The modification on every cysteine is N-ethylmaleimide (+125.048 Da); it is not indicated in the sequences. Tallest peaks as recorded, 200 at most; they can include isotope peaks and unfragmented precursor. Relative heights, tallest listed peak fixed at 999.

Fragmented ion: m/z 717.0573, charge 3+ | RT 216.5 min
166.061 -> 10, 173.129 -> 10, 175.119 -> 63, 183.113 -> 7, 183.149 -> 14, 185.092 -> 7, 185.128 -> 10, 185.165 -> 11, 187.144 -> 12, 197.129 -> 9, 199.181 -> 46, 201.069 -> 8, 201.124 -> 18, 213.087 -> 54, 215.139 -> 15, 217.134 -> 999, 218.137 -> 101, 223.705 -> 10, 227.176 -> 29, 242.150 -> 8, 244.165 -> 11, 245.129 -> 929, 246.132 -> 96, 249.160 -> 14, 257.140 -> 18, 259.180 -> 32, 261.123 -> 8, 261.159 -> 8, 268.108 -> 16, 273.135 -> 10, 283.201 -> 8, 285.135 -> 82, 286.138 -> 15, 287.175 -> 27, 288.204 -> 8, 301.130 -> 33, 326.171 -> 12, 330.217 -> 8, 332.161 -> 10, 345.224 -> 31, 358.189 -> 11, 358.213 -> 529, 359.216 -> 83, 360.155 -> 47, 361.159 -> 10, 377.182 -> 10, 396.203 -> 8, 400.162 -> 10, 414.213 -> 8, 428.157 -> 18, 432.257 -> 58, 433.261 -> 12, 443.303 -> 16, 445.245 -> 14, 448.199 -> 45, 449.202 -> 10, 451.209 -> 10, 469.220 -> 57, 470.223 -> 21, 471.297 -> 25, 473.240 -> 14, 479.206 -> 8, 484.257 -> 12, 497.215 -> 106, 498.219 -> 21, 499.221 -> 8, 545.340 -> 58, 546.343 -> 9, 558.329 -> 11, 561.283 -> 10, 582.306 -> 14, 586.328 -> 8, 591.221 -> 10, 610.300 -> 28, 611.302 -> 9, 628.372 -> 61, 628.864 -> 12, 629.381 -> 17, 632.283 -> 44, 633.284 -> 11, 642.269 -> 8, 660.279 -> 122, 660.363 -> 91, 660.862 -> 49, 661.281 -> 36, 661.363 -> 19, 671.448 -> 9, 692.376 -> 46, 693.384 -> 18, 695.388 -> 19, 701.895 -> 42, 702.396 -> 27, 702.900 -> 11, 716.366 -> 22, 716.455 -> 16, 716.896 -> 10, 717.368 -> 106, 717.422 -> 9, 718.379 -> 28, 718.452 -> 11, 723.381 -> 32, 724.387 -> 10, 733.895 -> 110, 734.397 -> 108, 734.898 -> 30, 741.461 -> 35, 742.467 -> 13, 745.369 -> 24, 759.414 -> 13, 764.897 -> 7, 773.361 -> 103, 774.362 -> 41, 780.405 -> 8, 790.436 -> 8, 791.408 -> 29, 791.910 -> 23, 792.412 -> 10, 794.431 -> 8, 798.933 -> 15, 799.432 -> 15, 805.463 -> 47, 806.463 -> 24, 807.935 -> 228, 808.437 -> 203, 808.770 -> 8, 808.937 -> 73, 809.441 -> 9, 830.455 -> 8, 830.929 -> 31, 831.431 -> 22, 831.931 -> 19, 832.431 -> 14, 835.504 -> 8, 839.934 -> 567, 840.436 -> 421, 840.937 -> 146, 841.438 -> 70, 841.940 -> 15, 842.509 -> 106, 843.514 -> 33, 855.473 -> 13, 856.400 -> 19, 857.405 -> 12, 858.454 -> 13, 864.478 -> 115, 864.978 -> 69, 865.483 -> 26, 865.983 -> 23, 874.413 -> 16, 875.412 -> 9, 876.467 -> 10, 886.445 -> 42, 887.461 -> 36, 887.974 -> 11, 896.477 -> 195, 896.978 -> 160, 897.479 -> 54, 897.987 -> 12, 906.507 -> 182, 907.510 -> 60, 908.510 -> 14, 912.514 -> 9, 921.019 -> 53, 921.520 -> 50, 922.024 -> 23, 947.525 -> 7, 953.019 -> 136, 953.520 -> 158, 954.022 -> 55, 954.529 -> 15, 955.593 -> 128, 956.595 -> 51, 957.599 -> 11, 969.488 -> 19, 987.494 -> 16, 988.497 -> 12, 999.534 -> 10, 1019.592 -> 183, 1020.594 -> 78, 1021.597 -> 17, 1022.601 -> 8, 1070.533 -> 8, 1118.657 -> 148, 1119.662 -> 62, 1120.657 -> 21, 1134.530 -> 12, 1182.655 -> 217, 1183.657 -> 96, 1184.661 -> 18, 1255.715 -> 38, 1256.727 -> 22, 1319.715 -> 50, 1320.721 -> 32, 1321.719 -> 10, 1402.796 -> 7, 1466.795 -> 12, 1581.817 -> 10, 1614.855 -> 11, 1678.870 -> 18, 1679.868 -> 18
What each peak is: 175.119 [y1 +R] | 288.204 [y2 +I] | 345.224 [y3 +G] | 432.257 [y4 +S] | 545.340 [y5 +I] | 692.376 [y6 +M[+15.9949]] | 805.463 [y7 +L] | 906.507 [y8 +T] | 1019.592 [y9 +I] | 1182.655 [y10 +Y] | 1319.715 [y11 +H] | 660.363 [y11²⁺] | 1466.795 [y12 +F] | 733.895 [y12²⁺] | 1581.817 [y13 +D] | 791.408 [y13²⁺] | 1678.870 [y14 +P] | 839.934 [y14²⁺] | 896.477 [y15²⁺ +L] | 953.019 [y16²⁺ +L] | 245.129 [b2 +[+26.0157]-AF] | 358.213 [b3 +L] | 471.297 [b4 +L] | 484.257 [b8²⁺] | 741.461 [y7-CH4SO] | 842.509 [y8-CH4SO] | 445.245 [y8-NH3²⁺] | 955.593 [y9-CH4SO] | 1118.657 [y10-CH4SO] | 1255.715 [y11-CH4SO] | 701.895 [y12-CH4SO²⁺] | 759.414 [y13-CH4SO²⁺] | 1614.855 [y14-CH4SO] | 807.935 [y14-CH4SO²⁺] | 830.929 [y14-H2O²⁺] | 864.478 [y15-CH4SO²⁺] | 921.019 [y16-CH4SO²⁺] | 217.134 [a2] | 330.217 [a3] | 443.303 [a4] | 173.129 [internal IS-CO] | 183.113 [internal IS-H2O] | 185.092 [internal PD-CO] | 187.144 [internal IT-CO] | 197.129 [internal IT-H2O] | 199.181 [internal LL-CO] | 201.124 [internal IS] | 213.087 [internal PD] | 215.139 [internal IT] | 227.176 [internal LL] | 257.140 [internal FH-CO] | 261.159 [internal FL] | 273.135 [internal HY-CO] | 285.135 [internal FH] | 301.130 [internal HY] | 326.171 [internal LPD] | 360.155 [internal PDF] | 400.162 [internal DFH] | 414.213 [internal HYI] | 448.199 [internal FHY] | 473.240 [internal LPDF] | 497.215 [internal PDFH] | 561.283 [internal FHYI] | 660.279 [internal PDFHY] | 773.361 [internal PDFHYI] | 218.137 [a2 iso1] | 246.132 [b2 iso1] | 286.138 [internal FH iso1] | 359.216 [b3 iso1] | 361.159 [internal PDF iso1] | 433.261 [y4 iso1] | 449.202 [internal FHY iso1] | 498.219 [internal PDFH iso1] | 499.221 [internal PDFH iso2] | 546.343 [y5 iso1] | 660.862 [y11²⁺ iso1] | 661.281 [internal PDFHY iso1] | 661.363 [y11²⁺ iso2] | 693.384 [y6 iso1] | 702.396 [y12-CH4SO²⁺ iso1] | 702.900 [y12-CH4SO²⁺ iso2] | 734.397 [y12²⁺ iso1] | 734.898 [y12²⁺ iso2] | 742.467 [y7-CH4SO iso1] | 774.362 [internal PDFHYI iso1] | 791.910 [y13²⁺ iso1] | 792.412 [y13²⁺ iso2] | 806.463 [y7 iso1] | 808.437 [y14-CH4SO²⁺ iso1] | 808.937 [y14-CH4SO²⁺ iso2] | 809.441 [y14-CH4SO²⁺ iso3] | 831.431 [y14-H2O²⁺ iso1] | 831.931 [y14-H2O²⁺ iso2] | 832.431 [y14-H2O²⁺ iso3] | 840.436 [y14²⁺ iso1] | 840.937 [y14²⁺ iso2] | 841.438 [y14²⁺ iso3] | 843.514 [y8-CH4SO iso1] | 864.978 [y15-CH4SO²⁺ iso1] | 865.483 [y15-CH4SO²⁺ iso2] | 865.983 [y15-CH4SO²⁺ iso3] | 896.978 [y15²⁺ iso1] | 897.479 [y15²⁺ iso2] | 897.987 [y15²⁺ iso3] | 907.510 [y8 iso1] | 908.510 [y8 iso2] | 921.520 [y16-CH4SO²⁺ iso1] | 922.024 [y16-CH4SO²⁺ iso2] | 953.520 [y16²⁺ iso1] | 954.022 [y16²⁺ iso2] | 954.529 [y16²⁺ iso3] | 956.595 [y9-CH4SO iso1] | 957.599 [y9-CH4SO iso2] | 1020.594 [y9 iso1] | 1021.597 [y9 iso2] | 1022.601 [y9 iso3] | 1119.662 [y10-CH4SO iso1] | 1120.657 [y10-CH4SO iso2] | 1183.657 [y10 iso1] | 1184.661 [y10 iso2] | 1256.727 [y11-CH4SO iso1] | 1320.721 [y11 iso1] | 1321.719 [y11 iso2] | 1679.868 [y14 iso1]
Candidate peptides:
1. [+26.0157]-AFLLPDFHYITLM[+15.9949]ISGIR: very likely
Modifications: an acetaldehyde adduct on the N-terminus and oxidation on M13; Calculated monoisotopic mass: 2148.1442 Da; Intensity explained: 88%; Organism: Drosophila melanogaster; Precursor neutral mass: 2148.150 Da; Stretches of unproven order: A1-F2

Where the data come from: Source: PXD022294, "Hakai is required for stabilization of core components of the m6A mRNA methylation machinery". Species sampled: Drosophila melanogaster. Enzyme used for proteolysis: trypsin. The mass spectrometer used was Q Exactive Plus, with HCD as the fragmentation method.